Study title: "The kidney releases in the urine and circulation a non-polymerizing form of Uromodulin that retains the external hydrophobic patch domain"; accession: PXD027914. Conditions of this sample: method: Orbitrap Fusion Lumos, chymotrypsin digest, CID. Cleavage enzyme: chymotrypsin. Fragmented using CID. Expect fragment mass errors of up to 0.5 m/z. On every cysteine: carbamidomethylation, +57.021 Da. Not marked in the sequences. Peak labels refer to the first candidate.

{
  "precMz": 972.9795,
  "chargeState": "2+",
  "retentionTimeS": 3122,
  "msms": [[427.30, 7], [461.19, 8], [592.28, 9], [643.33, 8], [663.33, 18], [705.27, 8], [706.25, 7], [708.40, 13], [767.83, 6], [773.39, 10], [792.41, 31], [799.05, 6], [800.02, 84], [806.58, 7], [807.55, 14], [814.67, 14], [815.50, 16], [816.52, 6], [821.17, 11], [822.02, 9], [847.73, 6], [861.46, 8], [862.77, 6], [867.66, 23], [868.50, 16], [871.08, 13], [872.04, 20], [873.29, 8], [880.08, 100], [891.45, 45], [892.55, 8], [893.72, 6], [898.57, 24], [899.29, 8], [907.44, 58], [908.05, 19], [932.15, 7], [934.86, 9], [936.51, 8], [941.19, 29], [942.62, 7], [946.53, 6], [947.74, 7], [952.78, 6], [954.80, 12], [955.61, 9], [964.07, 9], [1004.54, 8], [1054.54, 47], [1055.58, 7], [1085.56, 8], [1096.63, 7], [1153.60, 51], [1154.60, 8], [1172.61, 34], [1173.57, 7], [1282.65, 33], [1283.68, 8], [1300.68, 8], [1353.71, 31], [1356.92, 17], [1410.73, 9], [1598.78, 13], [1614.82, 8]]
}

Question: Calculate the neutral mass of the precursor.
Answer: It comes to 1943.944 Da, via (m/z − 1.00728) × 2.

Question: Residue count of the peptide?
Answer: Residue count: 19.

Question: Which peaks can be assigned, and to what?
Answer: y6+ 592.28 | y7+ 663.33 | y8+ 792.41 | y9+ 891.45 | y10+ 1004.54 | y12+ 1172.61 | y13+ 1300.68 | y16+ 1598.78 | y16++ 800.02 | y17++ 880.08 | b7+ 773.39 | b10+ 1054.54 | b11+ 1153.60 | b12+ 1282.65 | b13+ 1353.71 | b14+ 1410.73 | b16+ 1614.82 | b17++ 872.04 | b18++ 907.44 | y4-NH3+ 461.19 | y17-H2O++ 871.08 | prec-H2O++ 964.07 | y9+ isotope 892.55 | b10+ isotope 1055.58 | y12+ isotope 1173.57

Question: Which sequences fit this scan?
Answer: SVCPSNKPAIVEAGGM(+15.99)QAL (confidence 99%)

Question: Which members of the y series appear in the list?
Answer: y6, y7, y8, y9, y10, y12, y13, y16 and y17.